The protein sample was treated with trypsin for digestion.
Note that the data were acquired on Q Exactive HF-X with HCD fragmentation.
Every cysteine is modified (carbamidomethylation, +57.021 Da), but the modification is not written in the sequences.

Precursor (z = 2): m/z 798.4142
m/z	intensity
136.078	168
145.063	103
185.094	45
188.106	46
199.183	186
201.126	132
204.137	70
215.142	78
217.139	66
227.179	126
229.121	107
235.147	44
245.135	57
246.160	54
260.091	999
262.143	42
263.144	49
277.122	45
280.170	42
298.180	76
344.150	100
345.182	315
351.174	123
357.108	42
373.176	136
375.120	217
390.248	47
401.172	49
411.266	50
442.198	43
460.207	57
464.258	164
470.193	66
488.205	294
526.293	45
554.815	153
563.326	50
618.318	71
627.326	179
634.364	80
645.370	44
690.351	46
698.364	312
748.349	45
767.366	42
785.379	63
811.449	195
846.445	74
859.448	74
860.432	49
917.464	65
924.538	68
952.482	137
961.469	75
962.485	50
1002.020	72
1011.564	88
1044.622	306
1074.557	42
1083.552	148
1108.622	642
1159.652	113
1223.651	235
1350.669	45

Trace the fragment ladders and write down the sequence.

A precursor at m/z 798.4142 with charge 2+ means a neutral mass of 1594.814 Da.

y series, C-terminal end first, starting from the mass of water plus a proton (19.018):
y2 204.137: +185.119 = a gap, perhaps G + K
y3 351.174: +147.037 = M(+15.99)
y4 464.258: +113.084 = L/I
y5 627.326: +163.068 = Y
y6 698.364: +71.038 = A
y7 811.449: +113.085 = L/I
y8 924.538: +113.089 = L/I
y9 1011.564: +87.026 = S
y10 1108.622: +97.058 = P
y11 1223.651: +115.029 = D
Interval from the last y ion to the full peptide (MH+): 372.17 = tentatively W + W

With a proton (1.007) as the starting point, the b ladder from the N-terminus reads:
b2 145.063: +144.056 = a gap, perhaps G + S
b3 260.091: +115.028 = D
b4 373.176: +113.085 = L/I
b5 488.205: +115.029 = D
b? 785.379: +297.174 = a gap that this step does not resolve

These singly charged ions give only part of the sequence: [gap 144.056]DLDPSLLAYLM(ox)[gap 185.119]. Leu and Ile weigh the same, so both are written L.

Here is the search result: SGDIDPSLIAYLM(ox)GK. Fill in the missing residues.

SG accounts for the 144.056 gap (calc. 144.053).
GK accounts for the 185.119 gap (calc. 185.116).
Calculated mass 1594.791 Da; observed 1594.814 Da.

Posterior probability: 0.99
Fragment annotation: {"Imm-Y": 136.08, "b2": 145.06, "internal PS": 185.09, "internal LI-CO": 199.18, "internal SL": 201.13, "y2": 204.14, "internal LI": 227.18, "internal DI": 229.12, "b3": 260.09, "internal PSL-H2O": 280.17, "internal PSL": 298.18, "internal DID": 344.15, "a4": 345.18, "y3": 351.17, "b4": 373.18, "internal GDID": 401.17, "internal PSLI": 411.27, "a5": 460.21, "y4": 464.26, "b5-H2O": 470.19, "b5": 488.21, "y10²⁺": 554.82, "y5-CH4SO": 563.33, "y5": 627.33, "y6-CH4SO": 634.36, "internal PSLIAY": 645.37, "y6": 698.36, "b8-H2O": 767.37, "b8": 785.38, "y7": 811.45, "y8": 924.54, "y9": 1011.56, "y10-CH4SO": 1044.62, "y10": 1108.62, "y11-CH4SO": 1159.65, "y11": 1223.65}
Likely also present: IMFEIDGVSEEVAR, charge 2, m/z 797.91; its peaks: b2 245.14, y2 246.16, y6 690.35, y8 846.45, y9 961.47, y10 1074.56, y12 1350.67